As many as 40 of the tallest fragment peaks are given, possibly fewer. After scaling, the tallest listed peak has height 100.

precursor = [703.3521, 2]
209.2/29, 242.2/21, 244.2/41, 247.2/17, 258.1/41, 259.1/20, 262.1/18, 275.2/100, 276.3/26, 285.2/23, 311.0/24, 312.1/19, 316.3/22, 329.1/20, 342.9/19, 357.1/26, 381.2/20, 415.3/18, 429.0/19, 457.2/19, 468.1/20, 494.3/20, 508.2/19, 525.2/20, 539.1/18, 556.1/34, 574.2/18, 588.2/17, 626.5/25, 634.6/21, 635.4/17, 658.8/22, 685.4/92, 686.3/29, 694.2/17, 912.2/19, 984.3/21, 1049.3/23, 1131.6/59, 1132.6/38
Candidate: KDIHELSGYTDK
Reliability: high
Next best: none
Chemical formula: C61H96N16O22
Theoretical neutral mass: 1404.6885 Da
Bond coverage: 4 of 11
Source protein: Proton/glutamate-aspartate symporter (gltP, P39817)
Taxon: Bacillus subtilis
Neutral mass: 1404.690 Da
Residues the ladder does not order: K1-D2, E5-T10, D11-K12
Matched peaks: 262.1 y2, 912.2 y8, 1049.3 y9, 525.2 y9(2+), 244.2 b2, 357.1 b3, 494.3 b4, 508.2 y4-18, 329.1 a3, 694.2 parent-18(2+)

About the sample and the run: Sample species: Bacillus subtilis subsp. subtilis NCIB 3610 = ATCC 6051 = DSM 10. Recorded for this sample: strain: NCIB 3610; material: pellicle biofilm cells; time: 32 h. Digestion was done with trypsin. The spectra were recorded with HCD fragmentation. The fragment scans are low resolution (about ±0.5 m/z).